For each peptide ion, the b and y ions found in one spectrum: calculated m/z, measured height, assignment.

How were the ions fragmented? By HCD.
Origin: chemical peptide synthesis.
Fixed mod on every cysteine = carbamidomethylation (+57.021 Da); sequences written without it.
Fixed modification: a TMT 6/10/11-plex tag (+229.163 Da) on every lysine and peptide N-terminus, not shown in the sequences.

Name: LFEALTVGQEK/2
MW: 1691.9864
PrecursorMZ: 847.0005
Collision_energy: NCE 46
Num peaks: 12
343.254 999 b1
376.276 360 y1
490.323 440 b2
505.318 140 y2
619.365 899 b3
633.377 50 y3
690.398 689 y4
789.467 60 y5
803.486 180 b5
890.514 40 y6
904.534 70 b6
1003.603 20 b7

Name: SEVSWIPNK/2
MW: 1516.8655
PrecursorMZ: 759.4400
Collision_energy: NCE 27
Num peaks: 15
317.202 60 b1
376.276 110 y1
446.245 190 b2
490.319 30 y2
545.313 170 b3
587.371 999 y3
632.345 140 b4
700.456 140 y4
818.425 210 b5
886.535 50 y5
931.509 350 b6
973.567 80 y6
1072.635 30 y7
1142.604 10 b8
1201.678 10 y8

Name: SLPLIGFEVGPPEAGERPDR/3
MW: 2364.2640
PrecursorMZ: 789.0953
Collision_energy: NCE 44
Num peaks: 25
175.119 649 y1
272.154 40 y4^2+
290.146 10 y2
317.202 689 b1
365.186 20 y6^2+
387.199 200 y3
400.704 70 y7^2+
430.286 999 b2
513.752 70 y9^2+
527.339 170 b3
543.300 10 y4
562.278 60 y10^2+
590.789 80 y11^2+
640.323 60 y12^2+
640.423 969 b4
753.507 260 b5
800.401 20 y7
806.889 10 y15^2+
810.529 519 b6
957.597 90 b7
1026.496 30 y9
1086.640 100 b8
1123.549 40 y10
1180.571 20 y11
1242.729 10 b10

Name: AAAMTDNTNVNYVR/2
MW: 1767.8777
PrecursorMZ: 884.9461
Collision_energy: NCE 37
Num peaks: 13
175.119 939 y1
274.187 140 y2
301.207 999 b1
372.244 939 b2
437.251 130 y3
443.282 909 b3
551.294 140 y4
574.322 599 b4
650.362 80 y5
675.370 230 b5
764.405 90 y6
790.397 559 b6
865.453 50 y7

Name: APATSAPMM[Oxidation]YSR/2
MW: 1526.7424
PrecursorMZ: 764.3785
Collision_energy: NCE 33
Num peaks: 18
175.119 90 y1
262.151 20 y2
301.207 999 b1
398.260 20 b2
425.214 30 y3
469.297 40 b3
570.345 50 b4
614.278 40 y11^2+
657.377 60 b5
728.414 230 b6
800.343 60 y6
871.380 20 y7
956.507 30 b8
958.412 30 y8
1059.460 30 y9
1103.543 10 b9
1130.497 10 y10
1227.550 200 y11

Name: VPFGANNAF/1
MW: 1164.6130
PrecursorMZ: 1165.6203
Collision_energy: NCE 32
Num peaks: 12
329.239 999 b1
426.291 70 b2
465.209 20 y4
573.360 170 b3
593.268 30 y6
630.381 180 b4
701.418 210 b5
740.336 30 y7
815.461 180 b6
837.389 779 y8
929.504 300 b7
1000.541 210 b8

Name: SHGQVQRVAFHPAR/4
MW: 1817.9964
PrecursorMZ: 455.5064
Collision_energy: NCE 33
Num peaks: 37
172.108 200 y3^2+
175.119 290 y1
227.634 150 b2^2+
240.638 90 y4^2+
246.156 100 y2
256.145 50 b3^2+
314.172 10 y5^2+
317.202 80 b1
320.174 120 b4^2+
341.528 20 b7^3+
343.209 999 y3
349.690 10 y6^2+
369.708 10 b5^2+
374.551 20 b8^3+
398.230 90 b9^3+
433.738 10 b6^2+
436.914 10 y11^3+
447.253 60 b10^3+
454.261 80 b2
455.921 30 y12^3+
477.275 20 y8^2+
480.268 80 y4
492.939 60 b11^3+
501.608 30 y13^3+
511.283 60 b3
511.788 60 b7^2+
541.304 130 y9^2+
561.323 60 b8^2+
590.839 230 y10^2+
596.841 470 b9^2+
627.336 40 y5
639.341 30 b4
654.868 80 y11^2+
670.375 709 b10^2+
683.379 150 y12^2+
698.373 30 y6
738.905 90 b11^2+